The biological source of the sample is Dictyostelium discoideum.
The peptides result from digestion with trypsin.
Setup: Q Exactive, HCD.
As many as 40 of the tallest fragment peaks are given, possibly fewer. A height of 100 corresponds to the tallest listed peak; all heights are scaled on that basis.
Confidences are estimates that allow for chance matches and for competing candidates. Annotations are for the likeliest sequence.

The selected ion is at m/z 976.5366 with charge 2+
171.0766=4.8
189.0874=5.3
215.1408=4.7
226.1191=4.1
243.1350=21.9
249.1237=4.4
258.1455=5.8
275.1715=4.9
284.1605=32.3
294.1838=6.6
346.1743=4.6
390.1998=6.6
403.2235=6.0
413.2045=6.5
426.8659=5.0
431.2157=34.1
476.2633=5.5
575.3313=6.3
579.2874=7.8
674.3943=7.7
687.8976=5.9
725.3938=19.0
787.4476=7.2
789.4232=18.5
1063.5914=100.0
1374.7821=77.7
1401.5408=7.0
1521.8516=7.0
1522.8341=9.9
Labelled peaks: y2 (275.1715) | y3 (390.1998) | y6 (725.3938) | y9 (1063.5914) | y12 (1374.7821) | y12++ (687.8976) | y13 (1521.8516) | b2 (189.0874) | b4 (431.2157) | y2-NH3 (258.1455) | b2-H2O (171.0766) | b3-H2O (284.1605) | b4-H2O (413.2045) | a4 (403.2235) | int TL (215.1408) | int PQ (226.1191) | int LE (243.1350) | int PQIH (476.2633) | int PQIHV (575.3313)
First choice: STLEFPTIPQIHVVDQK [90%]
Molecular formula: C89H142N22O27
Precursor error: +8.8 ppm
Cleavages seen: 7 of 16
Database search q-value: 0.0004
From protein: Small ribosomal subunit protein eS17 (rps17, P42520)
Protein positions: 108-124
Species: Dictyostelium discoideum
Measured neutral mass: 1951.059 Da
Order taken from the database: S1-T2, L3-E4, P6-I8, P9-I11, H12-V14, Q16-K17